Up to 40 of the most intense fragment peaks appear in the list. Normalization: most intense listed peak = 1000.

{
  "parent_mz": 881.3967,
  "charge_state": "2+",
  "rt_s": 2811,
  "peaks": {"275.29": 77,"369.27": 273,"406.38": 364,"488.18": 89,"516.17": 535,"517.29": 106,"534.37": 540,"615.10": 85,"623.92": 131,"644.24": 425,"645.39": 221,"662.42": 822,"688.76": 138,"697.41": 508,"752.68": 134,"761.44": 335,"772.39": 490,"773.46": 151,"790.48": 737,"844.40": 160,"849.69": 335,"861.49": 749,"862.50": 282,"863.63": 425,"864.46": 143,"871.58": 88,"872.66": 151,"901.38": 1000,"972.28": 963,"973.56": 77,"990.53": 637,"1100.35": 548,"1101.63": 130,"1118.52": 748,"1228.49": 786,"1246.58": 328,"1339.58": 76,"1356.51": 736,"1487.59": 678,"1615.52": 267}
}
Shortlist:
1. [-17.0265]-QEQFQQEAQQQMQK, 99%
Error: +0.0 ppm; Cleavages seen: 12 of 13; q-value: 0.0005; Protein match: Membrane protein (BatF92_02180, A0A0P0F000); Protein positions: 99-112; Organism: Bacteroides thetaiotaomicron; Observed mass: 1760.779 Da
Labelled peaks:
y2: 275.29
b3: 369.27
y3: 406.38
a4: 488.18
b4: 516.17
y4: 534.37
y10^2: 623.92
b5: 644.24
b5 iso1: 645.39
y5: 662.42
y11^2: 697.41
y12-18^2: 752.68
y12^2: 761.44
b6: 772.39
b6 iso1: 773.46
y6: 790.48
y7-17: 844.40
y7: 861.49
y7 iso1: 862.50
prec-18^2: 872.66
b7: 901.38
b8: 972.28
y8-17: 973.56
y8: 990.53
b9: 1100.35
y9-17: 1101.63
y9: 1118.52
b10: 1228.49
y10: 1246.58
b11-17: 1339.58
b11: 1356.51
b12: 1487.59
b13: 1615.52

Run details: Species sampled: Bacteroides thetaiotaomicron. The sample: strain: 3731. The digestion used trypsin. Setup: LTQ Orbitrap Classic, CID. Fragment masses are of low resolution, good to about 0.5 m/z.